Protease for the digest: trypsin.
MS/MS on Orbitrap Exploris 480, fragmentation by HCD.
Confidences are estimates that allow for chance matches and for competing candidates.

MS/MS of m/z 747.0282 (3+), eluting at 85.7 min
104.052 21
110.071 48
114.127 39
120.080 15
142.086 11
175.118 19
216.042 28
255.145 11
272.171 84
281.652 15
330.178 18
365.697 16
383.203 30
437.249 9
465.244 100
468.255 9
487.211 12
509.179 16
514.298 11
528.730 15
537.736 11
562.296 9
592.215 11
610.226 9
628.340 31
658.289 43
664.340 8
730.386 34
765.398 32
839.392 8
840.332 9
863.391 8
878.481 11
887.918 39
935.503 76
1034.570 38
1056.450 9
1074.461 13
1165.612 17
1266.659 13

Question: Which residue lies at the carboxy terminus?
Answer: R (arginine).

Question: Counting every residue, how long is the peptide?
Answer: It has 16 residues.

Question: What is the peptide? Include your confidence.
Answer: (tmtpro)-C(cam)PPAY(ph)TMVGLHNLEPR
Confidence in the match: 99%

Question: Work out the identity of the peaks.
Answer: 104.052: immonium M, 110.071: immonium H, 175.118: y1, 216.042: immonium Y(ph), 255.145: y2-NH3, 272.171: y2, 383.203: y6²⁺, 437.249: a1, 465.244: b1, 468.255: y8²⁺, 509.179: internal PPAY(ph), 514.298: y4, 562.296: b2, 610.226: internal PPAY(ph)T, 628.340: y5, 730.386: b4, 765.398: y6, 839.392: y14²⁺, 863.391: b12²⁺, 878.481: y7, 887.918: y15²⁺, 935.503: y8, 1034.570: y9, 1056.450: b6-H2O, 1074.461: b6, 1165.612: y10, 1266.659: y11

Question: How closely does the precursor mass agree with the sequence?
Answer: Error in ppm: -1.1 (calculated m/z 747.0290).

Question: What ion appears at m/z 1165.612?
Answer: m/z 1165.612, ion y10, the last 10 residues (MVGLHNLEPR), charge 1+.